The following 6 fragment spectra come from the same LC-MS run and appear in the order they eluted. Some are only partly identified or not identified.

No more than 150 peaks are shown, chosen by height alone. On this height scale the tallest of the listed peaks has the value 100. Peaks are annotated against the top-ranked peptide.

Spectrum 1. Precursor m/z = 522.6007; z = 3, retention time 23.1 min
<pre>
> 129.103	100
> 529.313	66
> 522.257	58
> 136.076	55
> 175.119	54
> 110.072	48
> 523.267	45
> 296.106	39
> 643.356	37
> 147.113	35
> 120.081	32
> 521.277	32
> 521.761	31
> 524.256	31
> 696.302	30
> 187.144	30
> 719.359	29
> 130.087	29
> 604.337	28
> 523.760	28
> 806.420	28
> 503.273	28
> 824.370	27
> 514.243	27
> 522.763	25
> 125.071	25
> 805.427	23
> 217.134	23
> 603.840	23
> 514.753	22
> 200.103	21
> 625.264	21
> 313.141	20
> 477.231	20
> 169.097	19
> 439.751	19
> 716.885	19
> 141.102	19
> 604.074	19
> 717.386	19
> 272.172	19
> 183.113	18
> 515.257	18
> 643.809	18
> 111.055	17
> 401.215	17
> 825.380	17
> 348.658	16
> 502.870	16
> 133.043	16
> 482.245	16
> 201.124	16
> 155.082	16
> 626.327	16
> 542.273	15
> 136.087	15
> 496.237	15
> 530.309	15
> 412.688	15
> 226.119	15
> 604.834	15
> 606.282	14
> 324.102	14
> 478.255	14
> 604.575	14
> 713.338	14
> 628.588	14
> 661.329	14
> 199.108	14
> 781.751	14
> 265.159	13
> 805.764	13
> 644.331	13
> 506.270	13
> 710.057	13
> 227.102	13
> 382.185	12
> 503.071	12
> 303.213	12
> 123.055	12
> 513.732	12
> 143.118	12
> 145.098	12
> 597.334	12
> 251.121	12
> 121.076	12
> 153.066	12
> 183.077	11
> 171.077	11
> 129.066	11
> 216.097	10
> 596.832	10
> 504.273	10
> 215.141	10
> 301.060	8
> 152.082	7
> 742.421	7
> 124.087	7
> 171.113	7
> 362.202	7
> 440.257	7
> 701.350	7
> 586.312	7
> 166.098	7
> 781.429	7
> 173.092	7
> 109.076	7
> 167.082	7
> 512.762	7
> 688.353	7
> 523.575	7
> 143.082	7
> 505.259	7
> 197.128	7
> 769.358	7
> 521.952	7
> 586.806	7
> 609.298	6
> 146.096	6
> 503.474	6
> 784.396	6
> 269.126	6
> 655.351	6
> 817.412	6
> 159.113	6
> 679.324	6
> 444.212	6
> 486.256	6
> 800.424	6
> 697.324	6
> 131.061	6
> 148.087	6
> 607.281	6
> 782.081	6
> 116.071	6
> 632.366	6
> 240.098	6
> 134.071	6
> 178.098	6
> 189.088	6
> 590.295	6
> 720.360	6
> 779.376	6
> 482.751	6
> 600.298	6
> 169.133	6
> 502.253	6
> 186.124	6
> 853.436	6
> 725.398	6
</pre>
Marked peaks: 147.113 = y(1), 303.213 = y(2), 529.313 = y(4), 265.159 = y(4)^2, 643.356 = y(5), 742.421 = y(6), 661.329 = y(11)^2, 382.185 = b(3), 496.237 = b(4), 625.264 = b(5), 313.141 = b(5)^2, 696.302 = b(6), 348.658 = b(6)^2, 824.370 = b(7), 412.688 = b(7)^2, 129.103 = y(1)-H2O, 130.087 = y(1)-NH3, 626.327 = y(5)-NH3, 725.398 = y(6)-NH3, 853.436 = y(7)-NH3, 701.350 = b(12)-H2O^2, 217.134 = a(2), 110.072 = H immonium, 120.081 = F immonium, 825.380 = b(7) iso1
Match: [Delta:H(2)C(2)]-AFHNEAQVNPERK
Probability correct: 85%
Runners-up: anything else (confidence 15%)
Order not fixed by the main ion series: A1-F2, P10-E11

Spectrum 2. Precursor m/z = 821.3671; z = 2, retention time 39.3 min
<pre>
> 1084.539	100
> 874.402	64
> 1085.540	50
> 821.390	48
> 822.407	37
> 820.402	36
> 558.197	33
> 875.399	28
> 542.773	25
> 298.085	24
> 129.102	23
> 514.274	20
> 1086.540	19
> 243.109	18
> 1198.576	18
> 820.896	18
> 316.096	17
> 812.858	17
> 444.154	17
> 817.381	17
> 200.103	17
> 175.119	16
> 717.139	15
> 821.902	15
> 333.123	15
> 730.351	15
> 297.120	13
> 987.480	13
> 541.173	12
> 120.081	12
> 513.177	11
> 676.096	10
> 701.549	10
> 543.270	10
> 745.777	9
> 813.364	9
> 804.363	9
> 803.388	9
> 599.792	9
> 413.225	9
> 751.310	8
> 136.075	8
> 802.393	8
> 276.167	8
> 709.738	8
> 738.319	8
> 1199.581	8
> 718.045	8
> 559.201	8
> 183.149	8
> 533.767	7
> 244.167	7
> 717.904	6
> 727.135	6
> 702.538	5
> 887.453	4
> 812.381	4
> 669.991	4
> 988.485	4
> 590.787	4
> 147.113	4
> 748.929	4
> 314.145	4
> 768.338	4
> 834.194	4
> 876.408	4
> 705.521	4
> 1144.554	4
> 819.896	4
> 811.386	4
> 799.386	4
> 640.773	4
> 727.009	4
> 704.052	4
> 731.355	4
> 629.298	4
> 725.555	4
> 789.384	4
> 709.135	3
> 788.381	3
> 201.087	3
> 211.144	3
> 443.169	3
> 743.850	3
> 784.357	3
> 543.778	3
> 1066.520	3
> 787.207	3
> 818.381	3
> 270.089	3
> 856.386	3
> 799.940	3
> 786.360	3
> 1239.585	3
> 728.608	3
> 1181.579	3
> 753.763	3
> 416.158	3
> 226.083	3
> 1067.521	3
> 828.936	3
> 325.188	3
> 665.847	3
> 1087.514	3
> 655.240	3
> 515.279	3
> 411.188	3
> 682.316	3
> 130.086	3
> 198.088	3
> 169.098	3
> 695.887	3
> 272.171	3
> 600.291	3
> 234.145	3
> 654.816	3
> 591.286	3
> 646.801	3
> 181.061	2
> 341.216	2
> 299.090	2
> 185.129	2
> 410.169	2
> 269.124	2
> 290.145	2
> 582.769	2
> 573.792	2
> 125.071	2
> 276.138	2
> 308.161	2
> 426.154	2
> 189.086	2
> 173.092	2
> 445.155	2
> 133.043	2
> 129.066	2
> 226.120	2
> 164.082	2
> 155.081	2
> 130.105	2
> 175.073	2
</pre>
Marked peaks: 175.119 = y(1), 276.167 = y(2), 413.225 = y(3), 514.274 = y(4), 629.298 = y(5), 730.351 = y(6), 817.381 = y(7), 874.402 = y(8), 987.480 = y(9), 1084.539 = y(10), 542.773 = y(10)^2, 1198.576 = y(11), 599.792 = y(11)^2, 316.096 = b(3), 444.154 = b(4), 558.197 = b(5), 655.240 = b(6), 768.338 = b(7), 856.386 = y(8)-H2O, 1066.520 = y(10)-H2O, 533.767 = y(10)-H2O^2, 590.787 = y(11)-H2O^2, 654.816 = y(12)-H2O^2, 298.085 = b(3)-H2O, 541.173 = b(5)-NH3, 751.310 = b(7)-NH3, 416.158 = a(4), 812.858 = precursor-NH3^2, 155.081 = internal TA-H2O, 173.092 = internal TA, 183.149 = internal PL-CO, 189.086 = internal ST, 200.103 = internal AQ, 211.144 = internal PL, 243.109 = internal QN, 314.145 = internal AQN, 325.188 = internal NPL, 299.090 = b(3)-H2O iso1, 445.155 = b(4) iso1, 515.279 = y(4) iso1, 543.270 = y(10)^2 iso1, 559.201 = b(5) iso1, 591.286 = y(11)-H2O^2 iso1, 600.291 = y(11)^2 iso1, 731.355 = y(6) iso1, 813.364 = precursor-NH3^2 iso1, 818.381 = y(7) iso1, 875.399 = y(8) iso1, 876.408 = y(8) iso2, 988.485 = y(9) iso1, 1067.521 = y(10)-H2O iso1, 1085.540 = y(10) iso1, 1086.540 = y(10) iso2, 1199.581 = y(11) iso1
Match: C[Pyro-carbamidomethyl]TAQNPLGSTDTHTR
Probability correct: 70%
Runners-up: anything else (confidence 30%)

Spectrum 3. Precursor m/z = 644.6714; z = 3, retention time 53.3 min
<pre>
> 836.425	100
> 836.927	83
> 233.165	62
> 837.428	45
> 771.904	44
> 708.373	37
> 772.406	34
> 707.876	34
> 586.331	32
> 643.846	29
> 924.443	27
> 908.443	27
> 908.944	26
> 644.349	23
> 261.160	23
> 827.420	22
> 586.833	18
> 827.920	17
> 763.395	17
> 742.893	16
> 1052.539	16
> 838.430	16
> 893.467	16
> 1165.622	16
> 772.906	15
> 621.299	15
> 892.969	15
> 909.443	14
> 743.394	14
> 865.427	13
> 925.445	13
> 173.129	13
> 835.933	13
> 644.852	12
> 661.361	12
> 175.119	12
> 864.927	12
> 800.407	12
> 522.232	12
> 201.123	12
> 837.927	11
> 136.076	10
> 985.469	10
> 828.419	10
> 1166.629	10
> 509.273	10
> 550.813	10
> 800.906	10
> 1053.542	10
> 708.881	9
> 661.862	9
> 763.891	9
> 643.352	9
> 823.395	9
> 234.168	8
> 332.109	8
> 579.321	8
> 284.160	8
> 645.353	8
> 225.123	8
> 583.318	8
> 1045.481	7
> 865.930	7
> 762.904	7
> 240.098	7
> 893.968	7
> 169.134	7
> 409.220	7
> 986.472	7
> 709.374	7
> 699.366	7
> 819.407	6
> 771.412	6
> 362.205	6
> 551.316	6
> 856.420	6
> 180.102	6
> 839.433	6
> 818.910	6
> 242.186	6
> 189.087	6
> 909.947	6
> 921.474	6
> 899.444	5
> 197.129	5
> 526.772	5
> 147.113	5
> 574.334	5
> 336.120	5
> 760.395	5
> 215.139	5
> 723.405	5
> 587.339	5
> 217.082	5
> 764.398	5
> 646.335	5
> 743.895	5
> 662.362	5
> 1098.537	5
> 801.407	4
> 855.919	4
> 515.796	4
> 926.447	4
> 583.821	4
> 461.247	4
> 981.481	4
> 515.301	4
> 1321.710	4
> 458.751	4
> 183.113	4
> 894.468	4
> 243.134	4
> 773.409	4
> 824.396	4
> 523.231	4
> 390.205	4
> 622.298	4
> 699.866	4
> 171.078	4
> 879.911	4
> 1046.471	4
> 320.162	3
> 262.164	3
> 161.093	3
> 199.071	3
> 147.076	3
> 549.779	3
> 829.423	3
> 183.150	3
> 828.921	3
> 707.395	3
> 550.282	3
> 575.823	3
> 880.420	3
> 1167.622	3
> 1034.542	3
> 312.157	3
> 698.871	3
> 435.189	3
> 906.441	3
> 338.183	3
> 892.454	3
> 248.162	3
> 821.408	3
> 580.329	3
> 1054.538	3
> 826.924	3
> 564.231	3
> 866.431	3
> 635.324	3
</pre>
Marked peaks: 175.119 = y(1), 461.247 = y(4), 574.334 = y(5), 760.395 = y(7), 458.751 = y(8)^2, 550.813 = y(10)^2, 586.331 = y(11)^2, 707.876 = y(13)^2, 771.904 = y(14)^2, 836.425 = y(15)^2, 892.969 = y(16)^2, 261.160 = b(2), 390.205 = b(3), 698.871 = y(13)-H2O^2, 699.366 = y(13)-NH3^2, 762.904 = y(14)-H2O^2, 763.395 = y(14)-NH3^2, 827.420 = y(15)-H2O^2, 233.165 = a(2), 362.205 = a(3), 173.129 = internal LS-CO, 183.113 = internal LS-H2O, 201.123 = internal LS, 215.139 = internal LE-CO, 225.123 = internal LE-H2O, 243.134 = internal LE, 234.168 = a(2) iso1, 262.164 = b(2) iso1, 551.316 = y(10)^2 iso1, 586.833 = y(11)^2 iso1, 587.339 = y(11)^2 iso2, 699.866 = y(13)-NH3^2 iso1, 708.373 = y(13)^2 iso1, 708.881 = y(13)^2 iso2, 763.891 = y(14)-NH3^2 iso1, 764.398 = y(14)-NH3^2 iso2, 772.406 = y(14)^2 iso1, 772.906 = y(14)^2 iso2, 773.409 = y(14)^2 iso3, 827.920 = y(15)-H2O^2 iso1, 828.419 = y(15)-H2O^2 iso2, 828.921 = y(15)-H2O^2 iso3, 836.927 = y(15)^2 iso1, 837.428 = y(15)^2 iso2, 837.927 = y(15)^2 iso3, 893.467 = y(16)^2 iso1, 893.968 = y(16)^2 iso2, 894.468 = y(16)^2 iso3
Match: FLEQQN[Deamidated]AALRGELSQAR
Probability correct: 80%
Runners-up: FLEQQ[Deamidated]NAALRGELSQAR (confidence 15%)
The doubt is over which residue is modified.

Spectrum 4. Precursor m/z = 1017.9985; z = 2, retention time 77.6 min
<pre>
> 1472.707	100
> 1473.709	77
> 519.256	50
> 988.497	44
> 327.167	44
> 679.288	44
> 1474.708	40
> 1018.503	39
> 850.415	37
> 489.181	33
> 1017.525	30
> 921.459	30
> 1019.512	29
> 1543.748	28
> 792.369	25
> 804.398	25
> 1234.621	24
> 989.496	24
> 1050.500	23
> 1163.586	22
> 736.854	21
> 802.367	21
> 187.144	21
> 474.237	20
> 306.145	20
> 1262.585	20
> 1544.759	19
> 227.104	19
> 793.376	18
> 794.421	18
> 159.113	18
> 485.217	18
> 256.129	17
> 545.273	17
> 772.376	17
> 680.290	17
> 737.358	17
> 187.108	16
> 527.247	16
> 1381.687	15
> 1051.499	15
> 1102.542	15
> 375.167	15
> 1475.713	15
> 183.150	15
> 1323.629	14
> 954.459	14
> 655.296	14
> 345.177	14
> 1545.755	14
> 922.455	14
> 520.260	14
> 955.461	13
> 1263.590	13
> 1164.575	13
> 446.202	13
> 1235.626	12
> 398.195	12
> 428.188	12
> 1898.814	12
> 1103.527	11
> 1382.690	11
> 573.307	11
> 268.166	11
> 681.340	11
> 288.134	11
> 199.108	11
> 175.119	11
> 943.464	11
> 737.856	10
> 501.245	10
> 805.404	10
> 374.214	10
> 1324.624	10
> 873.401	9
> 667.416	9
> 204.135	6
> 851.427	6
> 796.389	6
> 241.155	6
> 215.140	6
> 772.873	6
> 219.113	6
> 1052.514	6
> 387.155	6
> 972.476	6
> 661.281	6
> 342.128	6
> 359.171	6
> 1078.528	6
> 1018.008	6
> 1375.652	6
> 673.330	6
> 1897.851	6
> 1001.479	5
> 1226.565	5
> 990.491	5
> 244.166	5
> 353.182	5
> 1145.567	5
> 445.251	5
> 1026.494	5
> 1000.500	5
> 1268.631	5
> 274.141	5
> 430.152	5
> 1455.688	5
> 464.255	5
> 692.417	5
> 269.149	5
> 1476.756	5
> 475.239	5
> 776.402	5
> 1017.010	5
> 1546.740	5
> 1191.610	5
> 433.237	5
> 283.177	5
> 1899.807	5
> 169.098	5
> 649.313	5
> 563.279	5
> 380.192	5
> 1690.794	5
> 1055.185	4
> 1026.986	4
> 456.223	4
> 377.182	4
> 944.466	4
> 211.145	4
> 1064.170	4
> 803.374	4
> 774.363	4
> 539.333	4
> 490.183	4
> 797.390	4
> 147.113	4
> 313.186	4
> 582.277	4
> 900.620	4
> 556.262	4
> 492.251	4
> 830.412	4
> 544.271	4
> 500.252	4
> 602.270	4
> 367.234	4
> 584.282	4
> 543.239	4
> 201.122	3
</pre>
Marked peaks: 147.113 = y(1), 204.135 = y(2), 519.256 = y(4), 679.288 = y(5), 792.369 = y(6), 988.497 = y(8), 1102.542 = y(9), 1262.585 = y(10), 1375.652 = y(11), 1472.707 = y(12), 736.854 = y(12)^2, 1543.748 = y(13), 772.376 = y(13)^2, 1690.794 = y(14), 187.108 = b(2), 274.141 = b(3), 345.177 = b(4), 492.251 = b(5), 563.279 = b(6), 501.245 = y(4)-H2O, 1455.688 = y(12)-NH3, 169.098 = b(2)-H2O, 256.129 = b(3)-H2O, 327.167 = b(4)-H2O, 474.237 = b(5)-H2O, 545.273 = b(6)-H2O, 159.113 = a(2), 464.255 = a(5), 183.150 = internal PI-CO, 211.145 = internal PI, 219.113 = internal AF, 288.134 = internal SAF-H2O, 306.145 = internal SAF, 377.182 = internal SAFA, 485.217 = internal PIC[Carbamidomethyl]N, 681.340 = internal PIC[Carbamidomethyl]NPV, 475.239 = b(5)-H2O iso1, 520.260 = y(4) iso1, 680.290 = y(5) iso1, 737.358 = y(12)^2 iso1, 737.856 = y(12)^2 iso2, 772.873 = y(13)^2 iso1, 793.376 = y(6) iso1, 989.496 = y(8) iso1, 990.491 = y(8) iso2, 1263.590 = y(10) iso1, 1473.709 = y(12) iso1, 1474.708 = y(12) iso2, 1475.713 = y(12) iso3, 1544.759 = y(13) iso1, 1545.755 = y(13) iso2
Match: SVSAFAPIC[Carbamidomethyl]NPVLC[Carbamidomethyl]PW[Dioxidation]GK
Probability correct: 90%
Chemical formula: C91H139N23O26S2
Order not fixed by the main ion series: S1-V2, P11-V12, P15-W16

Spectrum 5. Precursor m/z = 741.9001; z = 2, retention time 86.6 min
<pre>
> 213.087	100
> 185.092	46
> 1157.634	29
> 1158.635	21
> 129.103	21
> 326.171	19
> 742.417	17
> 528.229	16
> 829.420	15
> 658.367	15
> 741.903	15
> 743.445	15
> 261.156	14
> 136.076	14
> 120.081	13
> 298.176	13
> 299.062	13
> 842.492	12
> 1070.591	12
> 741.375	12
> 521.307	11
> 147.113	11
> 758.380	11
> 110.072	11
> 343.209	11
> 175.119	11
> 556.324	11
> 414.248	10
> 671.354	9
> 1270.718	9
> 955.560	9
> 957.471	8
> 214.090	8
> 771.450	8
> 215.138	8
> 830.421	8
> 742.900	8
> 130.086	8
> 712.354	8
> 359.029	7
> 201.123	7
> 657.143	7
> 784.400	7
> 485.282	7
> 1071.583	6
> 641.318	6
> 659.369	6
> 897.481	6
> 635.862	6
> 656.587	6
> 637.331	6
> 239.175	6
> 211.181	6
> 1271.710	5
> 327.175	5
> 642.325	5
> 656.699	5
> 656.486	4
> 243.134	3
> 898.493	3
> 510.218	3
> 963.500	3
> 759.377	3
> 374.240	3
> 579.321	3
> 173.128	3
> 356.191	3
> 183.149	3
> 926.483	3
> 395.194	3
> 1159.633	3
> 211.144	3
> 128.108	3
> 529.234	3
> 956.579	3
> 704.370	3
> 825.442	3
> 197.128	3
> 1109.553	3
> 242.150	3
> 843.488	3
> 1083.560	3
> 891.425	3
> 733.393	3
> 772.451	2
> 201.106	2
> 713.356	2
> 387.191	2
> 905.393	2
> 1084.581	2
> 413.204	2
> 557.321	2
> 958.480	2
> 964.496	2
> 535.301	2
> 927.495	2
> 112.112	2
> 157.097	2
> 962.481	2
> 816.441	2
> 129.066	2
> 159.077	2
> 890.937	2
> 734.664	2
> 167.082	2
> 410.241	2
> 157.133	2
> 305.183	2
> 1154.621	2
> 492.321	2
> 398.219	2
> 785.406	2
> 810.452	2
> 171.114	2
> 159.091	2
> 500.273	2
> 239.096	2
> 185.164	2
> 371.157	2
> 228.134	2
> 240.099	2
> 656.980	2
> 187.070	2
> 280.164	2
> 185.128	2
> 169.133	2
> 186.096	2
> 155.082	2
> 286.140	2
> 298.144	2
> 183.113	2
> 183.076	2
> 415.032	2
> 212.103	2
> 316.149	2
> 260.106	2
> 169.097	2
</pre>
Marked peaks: 147.113 = y(1), 261.156 = y(2), 374.240 = y(3), 521.307 = y(4), 658.367 = y(5), 771.450 = y(6), 842.492 = y(7), 955.560 = y(8), 1070.591 = y(9), 1157.634 = y(10), 579.321 = y(10)^2, 1270.718 = y(11), 635.862 = y(11)^2, 213.087 = b(2), 326.171 = b(3), 413.204 = b(4), 528.229 = b(5), 641.318 = b(6), 712.354 = b(7), 825.442 = b(8), 962.481 = b(9), 1109.553 = b(10), 129.103 = y(1)-H2O, 130.086 = y(1)-NH3, 395.194 = b(4)-H2O, 510.218 = b(5)-H2O, 185.092 = a(2), 298.176 = a(3), 733.393 = precursor-NH3^2, 741.903 = precursor^2, 157.133 = internal AL-CO, 173.128 = internal LS-CO, 183.113 = internal LS-H2O, 185.128 = internal AL, 201.123 = internal LS, 228.134 = internal LN, 316.149 = internal LSD, 387.191 = internal ALSD, 398.219 = internal LHF, 110.072 = H immonium, 120.081 = F immonium, 186.096 = a(2) iso1, 214.090 = b(2) iso1, 327.175 = b(3) iso1, 529.234 = b(5) iso1, 642.325 = b(6) iso1, 659.369 = y(5) iso1, 713.356 = b(7) iso1, 772.451 = y(6) iso1, 843.488 = y(7) iso1, 1158.635 = y(10) iso1, 1159.633 = y(10) iso2, 1271.710 = y(11) iso1
Match: [Delta:H(2)C(2)]-DALSDLALHFLNK
Probability correct: 85%
Runners-up: anything else (confidence 15%)
Order not fixed by the main ion series: D1-A2

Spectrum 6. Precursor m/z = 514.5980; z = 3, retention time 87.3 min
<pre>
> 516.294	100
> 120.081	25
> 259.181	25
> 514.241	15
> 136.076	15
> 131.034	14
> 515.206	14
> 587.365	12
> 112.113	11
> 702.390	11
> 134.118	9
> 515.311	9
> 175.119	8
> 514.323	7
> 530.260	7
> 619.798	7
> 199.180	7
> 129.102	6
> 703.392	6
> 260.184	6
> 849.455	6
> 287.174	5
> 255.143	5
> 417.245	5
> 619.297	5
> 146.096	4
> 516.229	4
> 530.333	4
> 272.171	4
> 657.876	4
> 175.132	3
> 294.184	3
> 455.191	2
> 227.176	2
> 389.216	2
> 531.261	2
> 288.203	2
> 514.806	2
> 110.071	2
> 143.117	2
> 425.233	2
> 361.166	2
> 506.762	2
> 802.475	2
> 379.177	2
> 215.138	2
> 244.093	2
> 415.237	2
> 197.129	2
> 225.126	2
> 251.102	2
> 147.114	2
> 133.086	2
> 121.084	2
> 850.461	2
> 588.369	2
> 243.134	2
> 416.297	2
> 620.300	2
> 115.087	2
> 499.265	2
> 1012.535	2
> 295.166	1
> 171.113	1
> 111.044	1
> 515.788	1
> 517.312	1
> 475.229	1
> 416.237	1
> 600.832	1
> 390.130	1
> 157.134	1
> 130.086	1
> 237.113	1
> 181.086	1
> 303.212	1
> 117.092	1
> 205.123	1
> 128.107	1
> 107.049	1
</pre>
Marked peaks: 175.119 = y(1), 303.212 = y(2), 416.297 = y(3), 530.333 = y(4), 587.365 = y(5), 294.184 = y(5)^2, 702.390 = y(6), 849.455 = y(7), 425.233 = y(7)^2, 1012.535 = y(8), 506.762 = y(8)^2, 287.174 = b(2), 415.237 = b(3), 530.260 = b(4), 619.297 = y(10)-H2O^2, 619.798 = y(10)-NH3^2, 146.096 = a(1), 259.181 = a(2), 120.081 = F immonium, 136.076 = Y immonium, 121.084 = F immonium iso1, 260.184 = a(2) iso1, 531.261 = b(4) iso1, 588.369 = y(5) iso1, 620.300 = y(10)-NH3^2 iso1, 703.392 = y(6) iso1, 850.461 = y(7) iso1
Match: [Delta:H(2)C(2)]-FLQDYFDGNLKR
Probability correct: 85%
Runners-up: anything else (confidence 15%)
Order not fixed by the main ion series: F1-L2

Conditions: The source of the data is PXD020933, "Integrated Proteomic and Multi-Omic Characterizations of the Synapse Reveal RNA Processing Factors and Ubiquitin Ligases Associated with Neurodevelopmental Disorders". The study's record names Homo sapiens and Mus musculus. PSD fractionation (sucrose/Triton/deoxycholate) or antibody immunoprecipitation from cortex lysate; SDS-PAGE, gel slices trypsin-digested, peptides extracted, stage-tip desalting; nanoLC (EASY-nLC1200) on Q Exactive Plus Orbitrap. Sample conditions: strain: hiPSC-derived induced neurons; material: induced neurons; time: 3 weeks; extract: postsynaptic density fraction. Protease for the digest: trypsin. Acquired with HCD fragmentation.